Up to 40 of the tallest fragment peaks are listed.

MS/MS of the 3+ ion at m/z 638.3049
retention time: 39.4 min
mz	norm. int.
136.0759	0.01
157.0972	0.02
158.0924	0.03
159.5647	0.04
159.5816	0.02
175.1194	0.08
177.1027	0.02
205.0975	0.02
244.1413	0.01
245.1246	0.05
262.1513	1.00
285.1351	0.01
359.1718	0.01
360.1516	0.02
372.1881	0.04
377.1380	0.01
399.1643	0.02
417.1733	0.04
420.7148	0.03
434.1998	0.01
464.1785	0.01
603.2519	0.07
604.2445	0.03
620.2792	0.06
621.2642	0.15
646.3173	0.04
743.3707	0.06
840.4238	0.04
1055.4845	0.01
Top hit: GVNTVFHC[Carbamidomethyl]ASPPPSSNNK
Estimated probability: 0.90
Modifications: carbamidomethylation on C8 | Molecular formula: C81H125N25O27S | Calculated monoisotopic mass: 1911.8897 Da | Explained intensity: 13% | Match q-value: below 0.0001 | Source protein: Sterol-4-alpha-carboxylate 3-dehydrogenase, decarboxylating (NSDHL, Q15738) | Protein's organism: Homo sapiens | Order taken from the database: G1-V2, N3-T4, V5-S10, P13-K18
Peak annotations: 743.37 y7, 840.42 y8, 646.32 y6, 372.19 b4, 420.71 y8++, 157.10 b2, 1055.48 b10-H2O

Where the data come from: Species sampled: Homo sapiens. Peptides were produced with trypsin as the protease. The fragmentation method was HCD.